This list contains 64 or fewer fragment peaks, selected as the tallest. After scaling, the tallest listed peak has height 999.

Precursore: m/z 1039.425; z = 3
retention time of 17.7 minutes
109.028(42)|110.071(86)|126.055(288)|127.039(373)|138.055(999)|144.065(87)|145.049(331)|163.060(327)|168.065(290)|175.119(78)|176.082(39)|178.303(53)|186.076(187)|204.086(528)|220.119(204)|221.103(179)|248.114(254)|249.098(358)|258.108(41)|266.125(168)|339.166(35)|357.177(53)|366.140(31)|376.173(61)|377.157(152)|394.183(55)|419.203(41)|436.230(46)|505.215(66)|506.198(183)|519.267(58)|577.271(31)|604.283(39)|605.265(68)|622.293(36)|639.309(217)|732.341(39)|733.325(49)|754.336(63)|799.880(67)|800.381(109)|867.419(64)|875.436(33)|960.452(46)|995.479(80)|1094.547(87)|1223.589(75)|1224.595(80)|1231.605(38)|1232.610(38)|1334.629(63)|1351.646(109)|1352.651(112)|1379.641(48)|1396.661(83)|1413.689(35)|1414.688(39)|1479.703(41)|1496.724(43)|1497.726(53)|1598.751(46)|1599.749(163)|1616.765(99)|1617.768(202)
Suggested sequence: QHQEVQLDFN[Glycan:HexNAc2Hex8]R [fairly high, 90%]
PTMs: an N-glycan of composition HexNAc2Hex8 on N10
Molecular formula: C124H198N22O70
Calculated mass: 3115.2610 Da
Matched intensity: 53%
Backbone bonds with an ion: 5 of 10
Protein's organism: Scylla paramamosain
Observed mass: 3115.253 Da
Matched peaks: 110.071 imm(H) | 138.055 ox HexNAc fragment | 144.065 ox HexNAc fragment | 168.065 ox HexNAc-2H2O | 175.119 y1 | 186.076 ox HexNAc-H2O | 204.086 ox HexNAc | 248.114 b2-18 | 249.098 b2-17 | 258.108 int(QE) | 266.125 b2 | 339.166 int(QEV-18) | 357.177 int(QEV) | 366.140 ox HexHexNAc | 376.173 b3-18 | 377.157 b3-17 | 394.183 b3 | 419.203 y3-17 | 436.230 y3 | 505.215 b4-18 | 506.198 b4-17 | 604.283 b5-18 | 605.265 b5-17 | 622.293 b5 | 732.341 b6-18 | 733.325 b6-17 | 960.452 b8-18 | 1413.689 Y0 | 1414.688 Y0 isotope | 1616.765 Y1

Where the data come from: organism=Scylla paramamosain. The proteins underwent trypsin digestion. Mass spectrometer: Orbitrap Fusion Lumos. Fragmentation method: HCD.